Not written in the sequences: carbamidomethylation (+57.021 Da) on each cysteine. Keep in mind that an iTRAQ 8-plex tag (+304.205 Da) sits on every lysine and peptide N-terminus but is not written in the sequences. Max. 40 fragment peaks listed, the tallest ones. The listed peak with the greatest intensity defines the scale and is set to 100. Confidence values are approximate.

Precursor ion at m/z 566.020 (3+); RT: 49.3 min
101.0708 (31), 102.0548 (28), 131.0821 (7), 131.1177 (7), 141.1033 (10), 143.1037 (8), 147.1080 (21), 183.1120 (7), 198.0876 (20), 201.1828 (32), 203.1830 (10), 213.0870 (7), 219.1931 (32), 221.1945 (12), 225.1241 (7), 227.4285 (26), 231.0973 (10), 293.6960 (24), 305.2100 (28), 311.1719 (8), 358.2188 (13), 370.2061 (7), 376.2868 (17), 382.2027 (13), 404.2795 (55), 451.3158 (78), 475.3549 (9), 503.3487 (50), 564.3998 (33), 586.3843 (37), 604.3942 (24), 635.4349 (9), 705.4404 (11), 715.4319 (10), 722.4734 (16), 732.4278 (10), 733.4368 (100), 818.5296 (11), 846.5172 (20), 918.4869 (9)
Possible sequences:
#1 VVTELQSALK (99%)
Mods: only the fixed ones; Elemental formula: C62[13C]14H134N18[15N]2O22; Calculated mass: 1695.0392 Da; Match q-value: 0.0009; From protein: Lipid-binding serum glycoprotein N-terminal domain-containing protein (A0A452FVB9); Location: 26-35; Taxon: Capra hircus; Measured neutral mass: 1695.038 Da; Order taken from the database: none
Assigned peaks: {"Q immonium": 101.0708, "E immonium": 102.0548, "TE-H2O internal": 213.0870, "TE internal": 231.0973, "cleaved tag": 305.2100, "a1": 376.2868, "b1": 404.2795, "y1": 451.3158, "a2": 475.3549, "b2": 503.3487, "y2": 564.3998, "b3-H2O": 586.3843, "b3": 604.3942, "y3": 635.4349, "y4-NH3": 705.4404, "b4-H2O": 715.4319, "y4": 722.4734, "b4": 733.4368, "a5": 818.5296, "b5": 846.5172}

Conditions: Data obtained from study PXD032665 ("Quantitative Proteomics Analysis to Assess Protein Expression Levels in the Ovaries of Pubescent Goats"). Sample species: Capra hircus. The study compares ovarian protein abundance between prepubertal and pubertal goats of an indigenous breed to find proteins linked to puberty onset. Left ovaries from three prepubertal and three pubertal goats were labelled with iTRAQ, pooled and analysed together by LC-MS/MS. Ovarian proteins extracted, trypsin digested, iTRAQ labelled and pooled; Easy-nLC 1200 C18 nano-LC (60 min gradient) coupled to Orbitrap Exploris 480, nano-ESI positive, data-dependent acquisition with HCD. The sample: strain: Anhui white goat; material: ovary; itraq mix: prepubertal and pubertal ovaries. Cleavage enzyme: trypsin.